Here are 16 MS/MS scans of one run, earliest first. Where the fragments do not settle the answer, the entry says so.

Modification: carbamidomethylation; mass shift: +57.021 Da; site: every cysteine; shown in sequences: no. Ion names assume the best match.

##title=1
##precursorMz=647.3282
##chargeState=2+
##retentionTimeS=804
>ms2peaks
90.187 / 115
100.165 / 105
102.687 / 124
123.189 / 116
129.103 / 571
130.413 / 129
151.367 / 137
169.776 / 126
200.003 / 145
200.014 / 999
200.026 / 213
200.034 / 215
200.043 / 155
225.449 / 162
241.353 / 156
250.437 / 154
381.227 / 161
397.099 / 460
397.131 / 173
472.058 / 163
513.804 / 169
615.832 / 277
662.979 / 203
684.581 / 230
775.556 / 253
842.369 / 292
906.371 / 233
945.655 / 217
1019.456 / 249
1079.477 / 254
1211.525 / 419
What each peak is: -
First choice: no reliable match
Neutral mass: 1292.642 Da

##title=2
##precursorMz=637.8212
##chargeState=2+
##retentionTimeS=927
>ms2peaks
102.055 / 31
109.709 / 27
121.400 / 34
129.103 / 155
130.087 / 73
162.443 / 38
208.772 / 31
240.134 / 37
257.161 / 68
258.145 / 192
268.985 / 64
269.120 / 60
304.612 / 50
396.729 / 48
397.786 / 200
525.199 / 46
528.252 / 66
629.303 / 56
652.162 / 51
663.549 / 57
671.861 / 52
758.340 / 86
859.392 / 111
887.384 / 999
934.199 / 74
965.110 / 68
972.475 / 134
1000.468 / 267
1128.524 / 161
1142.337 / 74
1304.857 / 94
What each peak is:
m/z 528.25: b4+
m/z 629.30: b5+
m/z 758.34: b6+
m/z 887.38: b7+
m/z 1000.47: b8+
m/z 1128.52: b9+
m/z 129.10: y1-H2O+
m/z 130.09: y1-NH3+
m/z 257.16: y2-H2O+
m/z 258.15: y2-NH3+
m/z 859.39: a7+
m/z 972.48: a8+
m/z 102.06: Imm-E
First choice: NRQETEEIQK, probability 95%
Calculated mass: 1273.6262 Da; Matched intensity: 68%; Neutral mass: 1273.628 Da

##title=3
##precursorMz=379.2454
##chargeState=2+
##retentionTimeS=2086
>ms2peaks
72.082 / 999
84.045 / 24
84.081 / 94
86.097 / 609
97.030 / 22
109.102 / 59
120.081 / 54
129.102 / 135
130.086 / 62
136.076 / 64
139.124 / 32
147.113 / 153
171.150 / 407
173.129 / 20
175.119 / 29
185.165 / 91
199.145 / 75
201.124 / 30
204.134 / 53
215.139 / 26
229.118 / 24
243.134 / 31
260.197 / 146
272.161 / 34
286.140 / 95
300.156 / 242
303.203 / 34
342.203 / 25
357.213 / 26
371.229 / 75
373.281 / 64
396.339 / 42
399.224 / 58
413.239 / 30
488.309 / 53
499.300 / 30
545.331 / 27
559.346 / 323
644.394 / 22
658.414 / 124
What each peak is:
m/z 147.11: y1+
m/z 260.20: y2+
m/z 373.28: y3+
m/z 488.31: y4+
m/z 559.35: y5+
m/z 658.41: y6+
m/z 199.15: b2+
m/z 129.10: y1-H2O+
m/z 130.09: y1-NH3+
m/z 171.15: a2+
m/z 201.12: internal DI-CO
m/z 229.12: internal DI
m/z 286.14: internal VAD
m/z 300.16: internal ADI
m/z 342.20: internal DII
m/z 399.22: internal VADI
m/z 413.24: internal ADII
m/z 72.08: Imm-V
m/z 84.08: Imm-K-NH3
m/z 86.10: Imm-L/I
First choice: VVADIIK, probability 90%
Calculated mass: 756.4745 Da; Matched intensity: 82%; Neutral mass: 756.476 Da

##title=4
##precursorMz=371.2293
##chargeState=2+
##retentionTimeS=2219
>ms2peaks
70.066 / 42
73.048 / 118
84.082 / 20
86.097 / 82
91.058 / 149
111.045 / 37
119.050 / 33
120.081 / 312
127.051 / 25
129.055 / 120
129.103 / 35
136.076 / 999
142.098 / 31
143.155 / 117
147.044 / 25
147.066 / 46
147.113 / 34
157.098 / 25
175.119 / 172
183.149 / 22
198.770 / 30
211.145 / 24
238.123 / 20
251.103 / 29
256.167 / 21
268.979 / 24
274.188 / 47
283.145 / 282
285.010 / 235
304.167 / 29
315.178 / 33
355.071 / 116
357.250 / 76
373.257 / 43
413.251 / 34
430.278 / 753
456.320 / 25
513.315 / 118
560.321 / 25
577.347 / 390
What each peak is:
m/z 147.11: y1+
m/z 357.25: y3+
m/z 456.32: y4+
m/z 129.10: y1-H2O+
m/z 70.07: Imm-P
m/z 84.08: Imm-K-NH3
m/z 86.10: Imm-L/I
First choice: GDLVPLK, probability 50%; or another sequence or form, probability 50%
Neutral mass: 740.444 Da

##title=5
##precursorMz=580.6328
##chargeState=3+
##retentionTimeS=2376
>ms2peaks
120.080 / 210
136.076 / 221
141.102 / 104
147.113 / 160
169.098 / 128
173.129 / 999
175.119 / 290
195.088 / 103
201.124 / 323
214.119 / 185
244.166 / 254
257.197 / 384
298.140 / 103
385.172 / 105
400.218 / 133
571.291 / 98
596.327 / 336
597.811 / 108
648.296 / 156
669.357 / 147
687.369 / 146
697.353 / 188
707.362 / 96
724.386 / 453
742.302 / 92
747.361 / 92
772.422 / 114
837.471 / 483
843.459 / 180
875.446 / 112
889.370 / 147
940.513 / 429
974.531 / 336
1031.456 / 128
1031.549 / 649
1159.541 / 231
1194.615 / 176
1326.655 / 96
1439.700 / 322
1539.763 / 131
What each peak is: -
First choice: no reliable match
Neutral mass: 1738.877 Da
Several fragments fit a peptide of similar m/z: SIVNMYGHLQGHVQR (3+, m/z 580.30): y1+ 175.12, b2+ 201.12, y5+ 596.33, y6+ 724.39, y7+ 837.47, y8+ 974.53, y9+ 1031.55, y10+ 1194.62, y12+ 1439.70

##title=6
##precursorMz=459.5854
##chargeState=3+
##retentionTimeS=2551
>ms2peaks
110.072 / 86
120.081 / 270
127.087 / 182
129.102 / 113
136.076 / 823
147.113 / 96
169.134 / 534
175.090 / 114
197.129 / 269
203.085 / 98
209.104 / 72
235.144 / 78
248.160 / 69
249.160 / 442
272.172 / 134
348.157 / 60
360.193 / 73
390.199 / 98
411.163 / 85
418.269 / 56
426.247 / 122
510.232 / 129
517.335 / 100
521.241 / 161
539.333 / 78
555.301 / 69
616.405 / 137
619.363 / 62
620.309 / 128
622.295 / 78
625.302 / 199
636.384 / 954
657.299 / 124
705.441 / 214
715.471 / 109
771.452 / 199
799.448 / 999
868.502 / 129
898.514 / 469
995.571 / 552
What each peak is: -
First choice: not identified
Neutral mass: 1375.734 Da

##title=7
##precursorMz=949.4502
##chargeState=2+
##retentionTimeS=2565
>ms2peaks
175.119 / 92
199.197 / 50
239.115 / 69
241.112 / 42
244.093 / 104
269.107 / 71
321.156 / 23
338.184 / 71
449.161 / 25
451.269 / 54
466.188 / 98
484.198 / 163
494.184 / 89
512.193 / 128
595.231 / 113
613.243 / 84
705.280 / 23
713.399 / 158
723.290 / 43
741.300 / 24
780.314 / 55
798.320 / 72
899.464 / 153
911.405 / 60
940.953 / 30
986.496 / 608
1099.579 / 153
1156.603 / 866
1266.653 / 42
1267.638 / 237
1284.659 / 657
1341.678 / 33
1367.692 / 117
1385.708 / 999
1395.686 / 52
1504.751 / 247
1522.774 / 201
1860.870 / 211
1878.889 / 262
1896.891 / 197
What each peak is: -
First choice: not identified
Neutral mass: 1896.886 Da
Several fragments fit a peptide of similar m/z: ENMHTQGISGEYVIYR (2+, m/z 948.95): y1+ 175.12, b2+ 244.09, y2+ 338.18, y3+ 451.27, b4+ 512.19, b5+ 613.24, y5+ 713.40, b6+ 741.30, b7+ 798.32, y7+ 899.46, b8+ 911.41, y8+ 986.50, y9+ 1099.58, y10+ 1156.60, y11+ 1284.66, y12+ 1385.71, y13+ 1522.77

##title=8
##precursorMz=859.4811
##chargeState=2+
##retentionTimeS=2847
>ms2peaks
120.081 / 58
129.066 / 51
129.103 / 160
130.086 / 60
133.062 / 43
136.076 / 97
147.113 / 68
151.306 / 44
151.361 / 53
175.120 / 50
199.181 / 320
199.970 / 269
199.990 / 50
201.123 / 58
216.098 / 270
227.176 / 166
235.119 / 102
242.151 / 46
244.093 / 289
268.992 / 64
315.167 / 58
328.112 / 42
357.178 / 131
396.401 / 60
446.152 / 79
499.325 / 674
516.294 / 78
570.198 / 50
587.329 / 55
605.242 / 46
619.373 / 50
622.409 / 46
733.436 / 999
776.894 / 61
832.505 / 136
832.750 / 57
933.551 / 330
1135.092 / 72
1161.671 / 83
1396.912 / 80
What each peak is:
m/z 147.11: y1+
m/z 499.33: y5+
m/z 733.44: y7+
m/z 832.51: y8+
m/z 933.55: y9+
m/z 1161.67: y11+
m/z 227.18: b2+
m/z 129.10: y1-H2O+
m/z 130.09: y1-NH3+
m/z 201.12: y2-NH3+
m/z 199.18: a2+
m/z 216.10: internal NT
m/z 235.12: internal PH
m/z 446.15: internal NTDD
m/z 516.29: internal PHPAI
m/z 587.33: internal PHPAIA
First choice: IINTDDLTVPHPAIAK, probability 90%
Calculated mass: 1716.9410 Da; Matched intensity: 66%; Protein match: 2-amino-4-hydroxy-6-hydroxymethyldihydropteridine pyrophosphokinase (folK, A0A0B7H164); Neutral mass: 1716.948 Da

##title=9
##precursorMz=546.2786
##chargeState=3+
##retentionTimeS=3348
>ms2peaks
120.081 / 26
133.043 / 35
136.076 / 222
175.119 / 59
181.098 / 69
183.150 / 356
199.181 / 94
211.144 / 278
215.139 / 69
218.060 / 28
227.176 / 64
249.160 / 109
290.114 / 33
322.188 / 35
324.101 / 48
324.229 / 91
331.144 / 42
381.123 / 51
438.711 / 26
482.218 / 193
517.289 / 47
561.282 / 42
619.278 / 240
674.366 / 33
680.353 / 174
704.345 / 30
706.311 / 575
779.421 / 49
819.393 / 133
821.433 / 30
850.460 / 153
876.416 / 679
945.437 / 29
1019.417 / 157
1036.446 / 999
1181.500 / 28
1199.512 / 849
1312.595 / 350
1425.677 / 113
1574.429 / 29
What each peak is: -
First choice: not identified
Neutral mass: 1635.814 Da
Several fragments fit a peptide of similar m/z: LPLLYCGLSHCFR (3+, m/z 545.94): y1+ 175.12, b2+ 211.14, y2+ 322.19, b3+ 324.23, y3+ 482.22, y4+ 619.28, y5+ 706.31, y6+ 819.39, y7+ 876.42, y8+ 1036.45, y9+ 1199.51, y10+ 1312.60, y11+ 1425.68

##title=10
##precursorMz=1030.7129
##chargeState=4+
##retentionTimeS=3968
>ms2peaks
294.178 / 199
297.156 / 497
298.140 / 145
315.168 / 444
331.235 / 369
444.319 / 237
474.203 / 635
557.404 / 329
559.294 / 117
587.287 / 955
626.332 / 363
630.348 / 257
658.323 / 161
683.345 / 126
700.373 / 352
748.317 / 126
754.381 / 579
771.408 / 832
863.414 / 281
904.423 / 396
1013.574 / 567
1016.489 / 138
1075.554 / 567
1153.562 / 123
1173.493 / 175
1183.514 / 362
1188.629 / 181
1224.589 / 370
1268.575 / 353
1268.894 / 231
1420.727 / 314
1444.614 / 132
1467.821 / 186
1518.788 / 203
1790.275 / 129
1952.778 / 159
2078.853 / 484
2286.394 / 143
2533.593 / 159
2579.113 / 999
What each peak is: -
First choice: no reliable match
Neutral mass: 4118.822 Da

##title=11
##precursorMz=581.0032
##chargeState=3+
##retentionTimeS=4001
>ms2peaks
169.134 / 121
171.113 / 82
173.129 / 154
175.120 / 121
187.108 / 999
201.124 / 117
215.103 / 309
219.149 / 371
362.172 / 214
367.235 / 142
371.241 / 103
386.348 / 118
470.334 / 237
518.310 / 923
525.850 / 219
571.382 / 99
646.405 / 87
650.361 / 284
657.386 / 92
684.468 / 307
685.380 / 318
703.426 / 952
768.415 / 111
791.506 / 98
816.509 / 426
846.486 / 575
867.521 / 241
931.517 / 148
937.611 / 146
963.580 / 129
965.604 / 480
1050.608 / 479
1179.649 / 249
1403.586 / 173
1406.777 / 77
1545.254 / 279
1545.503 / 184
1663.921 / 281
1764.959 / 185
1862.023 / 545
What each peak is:
m/z 175.12: y1+
m/z 650.36: y5+
m/z 846.49: y7+
m/z 685.38: b6+
m/z 657.39: a6+
First choice: RPFGNLPIPVFLTNR, probability 75%; or another sequence or form, probability 25%
Neutral mass: 1739.988 Da
Probably co-isolated: DVFVPTKENLESFLGKPVFR (4+, m/z 581.32): b2+ 215.10, b3+ 362.17, y4+ 518.31, y5+ 646.41, y6+ 703.43, y7+ 816.51, y8+ 963.58, y9+ 1050.61, y10+ 1179.65, y12+ 1406.78, y14+ 1663.92, y15+ 1764.96, y16+ 1862.02

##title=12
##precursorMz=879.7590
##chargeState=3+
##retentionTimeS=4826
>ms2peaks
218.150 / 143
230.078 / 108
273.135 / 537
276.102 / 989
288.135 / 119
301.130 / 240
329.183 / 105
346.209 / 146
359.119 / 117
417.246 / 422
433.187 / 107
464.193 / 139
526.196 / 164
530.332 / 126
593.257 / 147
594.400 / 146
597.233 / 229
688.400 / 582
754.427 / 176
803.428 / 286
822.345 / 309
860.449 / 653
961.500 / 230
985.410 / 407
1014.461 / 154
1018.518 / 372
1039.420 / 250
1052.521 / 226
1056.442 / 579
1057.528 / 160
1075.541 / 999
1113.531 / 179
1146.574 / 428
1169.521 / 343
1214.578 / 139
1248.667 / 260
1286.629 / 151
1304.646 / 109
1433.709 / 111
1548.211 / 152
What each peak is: -
First choice: no confident match
Neutral mass: 2636.255 Da

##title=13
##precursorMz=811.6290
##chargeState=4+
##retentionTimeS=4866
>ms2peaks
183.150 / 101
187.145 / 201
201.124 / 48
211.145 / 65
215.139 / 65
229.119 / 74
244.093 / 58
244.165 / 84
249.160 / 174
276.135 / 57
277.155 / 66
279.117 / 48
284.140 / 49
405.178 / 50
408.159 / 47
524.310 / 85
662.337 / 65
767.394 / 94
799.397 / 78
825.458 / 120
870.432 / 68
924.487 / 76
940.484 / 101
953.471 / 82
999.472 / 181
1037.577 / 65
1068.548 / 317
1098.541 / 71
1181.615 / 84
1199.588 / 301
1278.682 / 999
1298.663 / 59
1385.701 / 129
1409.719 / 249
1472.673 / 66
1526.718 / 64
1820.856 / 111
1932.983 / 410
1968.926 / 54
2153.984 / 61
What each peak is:
m/z 244.17: y2+
m/z 1526.72: y13+
m/z 1820.86: y15+
m/z 2153.98: y17+
First choice: VQDPFSDGFPWFFFGNPENRDEKNEPK, probability 45%; or another sequence or form, probability 55%
Neutral mass: 3242.487 Da
Probably co-isolated: IDFQEFMIMPLGADSIHEAIR (3+, m/z 811.74): b2+ 229.12, y7+ 825.46, y8+ 940.48, y10+ 1068.55, y12+ 1278.68, y13+ 1409.72

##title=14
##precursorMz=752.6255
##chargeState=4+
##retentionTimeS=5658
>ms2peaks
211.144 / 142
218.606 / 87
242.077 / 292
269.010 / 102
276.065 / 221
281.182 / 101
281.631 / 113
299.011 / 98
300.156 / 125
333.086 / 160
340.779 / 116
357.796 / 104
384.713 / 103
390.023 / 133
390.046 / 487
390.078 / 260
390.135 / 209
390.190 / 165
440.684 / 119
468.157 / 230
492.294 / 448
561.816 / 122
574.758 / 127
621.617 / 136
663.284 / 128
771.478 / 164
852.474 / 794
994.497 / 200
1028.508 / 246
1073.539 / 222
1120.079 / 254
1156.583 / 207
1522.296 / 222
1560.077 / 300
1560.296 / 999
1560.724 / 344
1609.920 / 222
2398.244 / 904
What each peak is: -
First choice: unknown
Neutral mass: 3006.473 Da

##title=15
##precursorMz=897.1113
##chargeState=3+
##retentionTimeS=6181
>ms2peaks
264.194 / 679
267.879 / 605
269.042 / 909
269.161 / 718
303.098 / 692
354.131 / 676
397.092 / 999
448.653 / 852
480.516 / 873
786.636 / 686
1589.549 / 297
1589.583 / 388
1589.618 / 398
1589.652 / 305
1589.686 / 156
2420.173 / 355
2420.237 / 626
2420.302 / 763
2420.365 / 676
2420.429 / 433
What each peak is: -
First choice: no reliable match
Neutral mass: 2688.312 Da

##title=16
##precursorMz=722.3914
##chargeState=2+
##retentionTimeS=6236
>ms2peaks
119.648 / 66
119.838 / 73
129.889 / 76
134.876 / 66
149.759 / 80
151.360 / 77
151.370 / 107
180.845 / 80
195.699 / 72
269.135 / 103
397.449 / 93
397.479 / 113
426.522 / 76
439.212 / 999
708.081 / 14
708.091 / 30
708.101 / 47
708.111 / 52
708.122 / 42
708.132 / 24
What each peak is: -
First choice: none found
Neutral mass: 1442.768 Da

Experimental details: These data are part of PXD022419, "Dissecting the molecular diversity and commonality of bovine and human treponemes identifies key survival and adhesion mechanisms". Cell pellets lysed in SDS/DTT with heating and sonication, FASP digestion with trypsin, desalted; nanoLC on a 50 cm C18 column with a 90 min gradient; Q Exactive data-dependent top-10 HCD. Sample details: organism: Treponema phagedenis; material: cell pellet. Proteolysis was carried out with trypsin. Which instrument? Q Exactive.